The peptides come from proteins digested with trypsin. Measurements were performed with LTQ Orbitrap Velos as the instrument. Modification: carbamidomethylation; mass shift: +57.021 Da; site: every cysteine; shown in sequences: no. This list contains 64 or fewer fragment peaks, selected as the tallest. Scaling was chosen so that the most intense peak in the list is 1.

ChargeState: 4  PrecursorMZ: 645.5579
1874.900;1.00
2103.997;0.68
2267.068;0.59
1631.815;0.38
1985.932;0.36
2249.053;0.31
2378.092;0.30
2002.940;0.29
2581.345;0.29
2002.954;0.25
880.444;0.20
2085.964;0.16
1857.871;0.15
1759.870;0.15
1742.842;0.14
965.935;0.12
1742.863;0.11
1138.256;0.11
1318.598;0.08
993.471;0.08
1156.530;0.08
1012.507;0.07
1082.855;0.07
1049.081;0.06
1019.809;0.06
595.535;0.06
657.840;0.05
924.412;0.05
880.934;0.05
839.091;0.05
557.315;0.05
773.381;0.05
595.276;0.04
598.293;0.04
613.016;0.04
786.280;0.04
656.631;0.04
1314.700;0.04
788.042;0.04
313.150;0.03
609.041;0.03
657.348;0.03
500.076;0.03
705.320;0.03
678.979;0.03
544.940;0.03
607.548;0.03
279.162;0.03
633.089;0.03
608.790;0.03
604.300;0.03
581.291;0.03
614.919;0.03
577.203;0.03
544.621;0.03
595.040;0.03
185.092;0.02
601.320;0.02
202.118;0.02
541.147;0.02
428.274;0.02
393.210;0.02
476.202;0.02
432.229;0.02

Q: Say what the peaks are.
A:
ion	m/z
y3	428.274
y4	557.315
y4 2+	279.162
y10	1314.700
y13	1631.815
y14	1759.870
y14 2+	880.444
y15	1874.900
y16	2002.954
y17	2103.997
y18	2267.068
b2	185.092
b3	313.150
b6	705.320
y14-NH3	1742.842
y15-NH3	1857.871
y16-NH3	1985.932
y16-NH3 2+	993.471
y18-H2O	2249.053
y19-NH3	2378.092

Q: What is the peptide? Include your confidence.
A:
#1 [+42.0106]-AAQYTQDQSTEFRPELDEPRR: 0.99

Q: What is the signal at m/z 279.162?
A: m/z 279.162 is identified as y4 2+, representing the last 4 residues (EPRR), charge 2+.